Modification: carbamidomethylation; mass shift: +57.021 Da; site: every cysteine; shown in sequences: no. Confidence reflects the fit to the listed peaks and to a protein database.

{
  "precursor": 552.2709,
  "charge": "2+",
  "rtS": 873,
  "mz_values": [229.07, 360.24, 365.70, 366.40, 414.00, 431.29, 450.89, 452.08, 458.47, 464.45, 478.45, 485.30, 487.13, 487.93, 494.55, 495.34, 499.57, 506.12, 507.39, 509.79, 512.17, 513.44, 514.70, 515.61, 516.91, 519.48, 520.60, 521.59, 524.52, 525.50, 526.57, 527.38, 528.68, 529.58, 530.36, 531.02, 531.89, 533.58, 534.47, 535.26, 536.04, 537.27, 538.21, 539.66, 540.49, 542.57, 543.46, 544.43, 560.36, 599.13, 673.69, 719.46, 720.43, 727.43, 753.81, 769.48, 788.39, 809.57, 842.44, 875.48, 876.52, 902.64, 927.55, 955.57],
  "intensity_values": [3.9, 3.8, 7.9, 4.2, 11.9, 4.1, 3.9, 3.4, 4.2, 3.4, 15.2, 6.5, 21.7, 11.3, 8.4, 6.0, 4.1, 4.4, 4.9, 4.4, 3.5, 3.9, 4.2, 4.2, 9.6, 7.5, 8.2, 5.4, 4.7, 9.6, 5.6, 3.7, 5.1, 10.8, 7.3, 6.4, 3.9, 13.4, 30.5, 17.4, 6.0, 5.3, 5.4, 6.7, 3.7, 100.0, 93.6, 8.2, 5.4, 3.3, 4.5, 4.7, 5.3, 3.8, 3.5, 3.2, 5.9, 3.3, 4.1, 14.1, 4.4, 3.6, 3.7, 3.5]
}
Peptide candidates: {"NNSDLEAAAAK": "99%"}
Mods: none
Share of listed intensity explained: 8%
Cleavages seen: 4 of 10
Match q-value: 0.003
From protein: Sporulation delaying protein C (sdpC, O34344)
Taxon: Bacillus subtilis
Neutral mass: 1102.527 Da
Residues the ladder does not order: D4-L5, E6-A7, A8-K11
Peak assignments:
y4	360.24
y6	560.36
y8	788.39
y9	875.48
b2	229.07
b4-NH3	414.00
y9 M+1	876.52

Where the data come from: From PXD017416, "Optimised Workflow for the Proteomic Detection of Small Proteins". The sample comes from Bacillus subtilis subsp. subtilis str. 168. Sample conditions: strain: 168 trp+; material: cells (intracellular proteins); extract: Lys-C digest; method: LTQ Orbitrap Elite, CID. The technique used to fragment the peptides was CID. Fragment masses are of low resolution, good to about 0.5 m/z.